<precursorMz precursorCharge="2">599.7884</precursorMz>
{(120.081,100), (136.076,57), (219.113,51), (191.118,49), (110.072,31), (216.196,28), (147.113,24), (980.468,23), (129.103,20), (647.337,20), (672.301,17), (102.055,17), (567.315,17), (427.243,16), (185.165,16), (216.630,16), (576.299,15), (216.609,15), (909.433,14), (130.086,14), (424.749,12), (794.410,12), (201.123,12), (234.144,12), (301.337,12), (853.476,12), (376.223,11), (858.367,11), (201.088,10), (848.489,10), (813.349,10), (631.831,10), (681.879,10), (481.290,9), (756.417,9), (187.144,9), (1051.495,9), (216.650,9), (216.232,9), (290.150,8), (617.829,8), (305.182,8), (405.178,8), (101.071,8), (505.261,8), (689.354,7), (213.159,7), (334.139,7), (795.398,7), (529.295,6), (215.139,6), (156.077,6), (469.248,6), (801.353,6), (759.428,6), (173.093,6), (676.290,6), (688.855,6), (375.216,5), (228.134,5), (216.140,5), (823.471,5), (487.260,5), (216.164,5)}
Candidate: FAADFAAEAASK [secure, 99%]
Formula: C54H79N13O18
Share of listed intensity explained: 48%
Bond coverage: 10 of 11
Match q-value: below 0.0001
Protein's organism: Mus musculus
Residues whose order the peaks leave open: F1-A2
Ions assigned:
- 102.06: immonium E
- 120.08: immonium F
- 129.10: y1-H2O
- 130.09: y1-NH3
- 147.11: y1
- 173.09: int(AE-CO)
- 191.12: a2
- 201.09: int(AE)
- 219.11: b2
- 234.14: y2
- 290.15: b3
- 305.18: y3
- 334.14: int(ADF)
- 376.22: y4
- 405.18: b4
- 505.26: y5
- 576.30: y6
- 647.34: y7
- 794.41: y8
- 909.43: y9
- 980.47: y10

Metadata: The material is from Mus musculus. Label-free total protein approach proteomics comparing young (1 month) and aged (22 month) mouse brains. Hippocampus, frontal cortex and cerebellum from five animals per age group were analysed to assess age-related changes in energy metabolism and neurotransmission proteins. The sample: strain: C57BL/10J; extract: SDS lysate, MED FASP LysC and trypsin digest. Digestion enzyme: trypsin. Instrument = Q Exactive HF; fragmentation = HCD.